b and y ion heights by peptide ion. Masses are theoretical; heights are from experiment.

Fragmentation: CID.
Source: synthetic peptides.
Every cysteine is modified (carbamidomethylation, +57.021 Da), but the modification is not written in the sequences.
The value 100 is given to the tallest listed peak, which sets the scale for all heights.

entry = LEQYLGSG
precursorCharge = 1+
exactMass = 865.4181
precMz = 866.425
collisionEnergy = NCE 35
Peak m/z|intensity|Ion
371.193|10|b3
496.240|7|y5
534.256|21|b4
624.299|10|y6
647.340|100|b5
704.361|46|b6
791.393|77|b7
//

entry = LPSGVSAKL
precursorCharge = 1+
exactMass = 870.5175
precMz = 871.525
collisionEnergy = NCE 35
Peak m/z|intensity|Ion
260.197|2|y2
331.234|2|y3
355.198|1|b4
418.266|11|y4
454.266|18|b5
517.334|2|y5
541.298|10|b6
574.356|14|y6
612.335|36|b7
661.388|16|y7
740.430|100|b8
758.441|30|y8
//

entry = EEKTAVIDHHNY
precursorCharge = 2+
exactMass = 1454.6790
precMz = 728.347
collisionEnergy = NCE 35
Peak m/z|intensity|Ion
296.124|11|y2
386.216|1|b7(2+)
387.187|5|b3
433.183|34|y3
484.733|1|y8(2+)
488.235|10|b4
535.257|15|y9(2+)
559.272|11|b5
570.242|100|y4
580.788|15|b10(2+)
599.304|56|y10(2+)
637.810|58|b11(2+)
658.341|19|b6
663.826|45|y11(2+)
685.269|56|y5
771.425|16|b7
798.353|88|y6
886.452|64|b8
897.421|51|y7
968.458|41|y8
1023.511|16|b9
1069.506|48|y9
1160.569|21|b10
1197.601|4|y10
//

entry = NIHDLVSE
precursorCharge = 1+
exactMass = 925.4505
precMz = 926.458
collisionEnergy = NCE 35
Peak m/z|intensity|Ion
365.193|3|b3
480.220|16|b4
593.304|32|b5
692.373|100|b6
699.331|17|y6
779.405|23|b7
812.415|1|y7
//

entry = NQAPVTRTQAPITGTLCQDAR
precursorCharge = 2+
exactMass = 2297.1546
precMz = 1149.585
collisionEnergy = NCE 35
Peak m/z|intensity|Ion
361.183|2|y3
489.242|2|y4
510.267|3|b5
534.283|2|b10(2+)
611.315|1|b6
639.352|2|b12(2+)
649.272|7|y5
715.856|1|y13(2+)
762.356|9|y6
767.416|9|b7
768.910|2|b15(2+)
825.452|3|b16(2+)
844.431|6|y15(2+)
863.404|6|y7
868.464|8|b8
894.955|4|y16(2+)
905.467|2|b17(2+)
920.425|20|y8
944.489|1|y17(2+)
969.497|2|b18(2+)
993.015|22|y18(2+)
996.522|21|b9
1021.473|27|y9
1027.010|1|b19(2+)
1028.534|10|y19(2+)
1062.529|1|b20(2+)
1067.559|49|b10
1092.563|9|y20(2+)
1134.557|3|y10
1231.610|100|y11
1277.696|18|b12
1302.647|39|y12
1378.744|19|b13
1430.706|15|y13
1435.765|4|b14
1531.753|38|y14
1536.813|7|b15
1649.897|8|b16
1809.928|6|b17
1937.986|8|b18
//

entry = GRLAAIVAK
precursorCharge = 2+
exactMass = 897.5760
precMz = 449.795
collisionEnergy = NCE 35
Peak m/z|intensity|Ion
147.113|18|y1
199.629|11|b4(2+)
214.130|4|b2
218.150|37|y2
291.690|2|b6(2+)
317.218|13|y3
327.214|13|b3
341.224|67|b7(2+)
343.234|3|y7(2+)
376.742|2|b8(2+)
398.251|3|b4
421.285|13|y8(2+)
430.302|4|y4
469.288|7|b5
501.340|3|y5
572.377|4|y6
582.372|44|b6
681.441|100|b7
685.461|15|y7
752.478|68|b8
//

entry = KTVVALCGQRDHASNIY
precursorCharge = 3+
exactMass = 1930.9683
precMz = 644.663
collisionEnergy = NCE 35
Peak m/z|intensity|Ion
295.165|3|y2
479.263|2|b9(2+)
496.240|2|y4
499.324|1|b5
567.277|1|y5
580.776|2|y10(2+)
612.408|3|b6
614.827|4|b11(2+)
660.791|1|y11(2+)
683.356|9|b12(2+)
704.336|4|y6
717.333|3|y12(2+)
718.875|15|b13(2+)
752.852|5|y13(2+)
762.391|12|b14(2+)
802.386|16|y14(2+)
819.363|55|y7
851.920|31|y15(2+)
875.954|51|b16(2+)
902.444|100|y16(2+)
//

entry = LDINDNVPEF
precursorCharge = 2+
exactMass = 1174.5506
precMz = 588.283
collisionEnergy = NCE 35
Peak m/z|intensity|Ion
166.086|3|y1
295.129|6|y2
392.182|12|y3
456.245|21|b4
491.250|21|y4
571.272|100|b5
605.293|6|y5
685.315|15|b6
784.384|6|b7
881.436|9|b8
1010.479|9|b9
1062.474|3|y9
//

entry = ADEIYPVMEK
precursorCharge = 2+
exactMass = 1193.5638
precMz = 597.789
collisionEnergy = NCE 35
Peak m/z|intensity|Ion
187.071|5|b2
276.155|3|y2
316.114|19|b3
383.694|14|y6(2+)
407.196|8|y3
429.198|29|b4
504.757|15|y8(2+)
506.264|5|y4
562.271|3|y9(2+)
603.317|24|y5
689.314|1|b6
766.380|100|y6
788.383|2|b7
879.464|20|y7
919.423|3|b8
1008.507|6|y8
1048.466|4|b9
//

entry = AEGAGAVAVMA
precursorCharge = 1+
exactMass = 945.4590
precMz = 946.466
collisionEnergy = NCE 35
Peak m/z|intensity|Ion
457.204|3|b6
490.269|2|y5
556.273|14|b7
618.328|1|y7
627.310|30|b8
726.378|100|b9
746.387|4|y9
857.419|100|b10
875.429|1|y10
//

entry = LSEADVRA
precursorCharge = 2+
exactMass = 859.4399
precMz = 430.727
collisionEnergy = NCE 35
Peak m/z|intensity|Ion
201.123|47|b2
246.156|15|y2
330.166|15|b3
345.224|38|y3
374.185|6|y7(2+)
386.203|39|b7(2+)
401.203|18|b4
460.251|30|y4
516.230|22|b5
531.289|50|y5
615.298|4|b6
660.331|100|y6
747.363|27|y7
771.400|1|b7
//

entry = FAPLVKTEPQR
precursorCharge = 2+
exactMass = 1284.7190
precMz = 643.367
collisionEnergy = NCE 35
Peak m/z|intensity|Ion
316.166|1|b3
400.230|10|y3
429.250|5|b4
528.318|7|b5
529.273|6|y4
534.314|100|y9(2+)
569.833|5|y10(2+)
630.321|17|y5
757.461|2|b7
758.416|20|y6
857.484|10|y7
886.503|5|b8
970.568|2|y8
1067.621|5|y9
//